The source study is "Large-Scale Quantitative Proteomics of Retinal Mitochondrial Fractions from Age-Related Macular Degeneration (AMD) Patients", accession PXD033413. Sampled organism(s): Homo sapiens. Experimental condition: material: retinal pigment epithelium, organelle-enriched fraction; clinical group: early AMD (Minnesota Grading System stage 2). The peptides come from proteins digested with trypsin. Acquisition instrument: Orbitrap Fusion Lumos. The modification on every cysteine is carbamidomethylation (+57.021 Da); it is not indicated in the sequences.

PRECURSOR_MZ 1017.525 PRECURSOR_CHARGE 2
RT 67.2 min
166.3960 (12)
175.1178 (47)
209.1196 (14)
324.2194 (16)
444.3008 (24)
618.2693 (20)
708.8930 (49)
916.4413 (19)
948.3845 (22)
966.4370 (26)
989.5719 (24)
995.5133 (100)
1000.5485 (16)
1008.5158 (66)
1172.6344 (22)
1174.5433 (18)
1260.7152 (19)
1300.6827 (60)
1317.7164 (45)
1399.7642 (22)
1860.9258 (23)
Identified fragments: 175.1178 y1, 444.3008 y3, 989.5719 y8, 1260.7152 y11, 1317.7164 y12, 708.8930 y13++, 618.2693 b6, 916.4413 b10, 1172.6344 y10-NH3, 1300.6827 y12-NH3, 1399.7642 y13-NH3, 1008.5158 parent-H2O++
Suggested sequence: TTQSAEVGAAETTLTELRR
ID confidence: very likely, 90%
Modifications: none
Chemical formula: C83H144N26O33
Calculated mass: 2033.0389 Da
Explained intensity: 63%
Protein's organism: Homo sapiens
Measured neutral mass: 2033.035 Da